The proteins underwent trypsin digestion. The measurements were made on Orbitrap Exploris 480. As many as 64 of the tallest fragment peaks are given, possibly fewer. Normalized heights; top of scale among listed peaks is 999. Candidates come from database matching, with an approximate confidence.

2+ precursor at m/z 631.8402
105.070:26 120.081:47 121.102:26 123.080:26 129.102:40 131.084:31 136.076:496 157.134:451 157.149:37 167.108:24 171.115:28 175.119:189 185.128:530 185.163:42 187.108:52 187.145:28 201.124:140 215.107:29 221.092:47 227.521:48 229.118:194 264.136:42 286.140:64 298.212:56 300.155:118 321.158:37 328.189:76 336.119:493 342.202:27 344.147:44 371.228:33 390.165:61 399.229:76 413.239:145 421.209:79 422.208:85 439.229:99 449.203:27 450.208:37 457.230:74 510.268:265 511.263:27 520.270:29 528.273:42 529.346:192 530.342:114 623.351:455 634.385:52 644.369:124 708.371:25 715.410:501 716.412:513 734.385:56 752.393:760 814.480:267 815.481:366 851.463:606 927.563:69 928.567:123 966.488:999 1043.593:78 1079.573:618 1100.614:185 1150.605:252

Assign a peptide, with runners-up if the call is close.
YGDLVADIQLR [0.99]

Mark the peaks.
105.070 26 ?
120.081 47 ?
121.102 26 ?
123.080 26 ?
129.102 40 ?
131.084 31 ?
136.076 496 immonium Y
157.134 451 ?
157.149 37 ?
167.108 24 ?
171.115 28 ?
175.119 189 y1
185.128 530 ?
185.163 42 ?
187.108 52 ?
187.145 28 ?
201.124 140 ?
215.107 29 ?
221.092 47 b2
227.521 48 ?
229.118 194 ?
264.136 42 ?
286.140 64 int GDL
298.212 56 ?
300.155 118 int ADI
321.158 37 ?
328.189 76 int DLV
336.119 493 b3
342.202 27 ?
344.147 44 ?
371.228 33 ?
390.165 61 ?
399.229 76 ?
413.239 145 ?
421.209 79 a4
422.208 85 ?
439.229 99 ?
449.203 27 b4
450.208 37 ?
457.230 74 ?
510.268 265 ?
511.263 27 ?
520.270 29 ?
528.273 42 ?
529.346 192 y4
530.342 114 ?
623.351 455 ?
634.385 52 ?
644.369 124 y5
708.371 25 ?
715.410 501 y6
716.412 513 ?
734.385 56 ?
752.393 760 ?
814.480 267 y7
815.481 366 ?
851.463 606 ?
927.563 69 y8
928.567 123 ?
966.488 999 ?
1043.593 78 ?
1079.573 618 ?
1100.614 185 ?
1150.605 252 ?
Probably co-isolated: LALDVEIATYR, charge 2, m/z 632.35; its peaks: 185.13 [b2], 298.21 [b3], 413.24 [b4], 439.23 [y3], 510.27 [y4], 623.35 [y5], 752.39 [y6], 851.46 [y7], 966.49 [y8], 1079.57 [y9], 1150.61 [y10]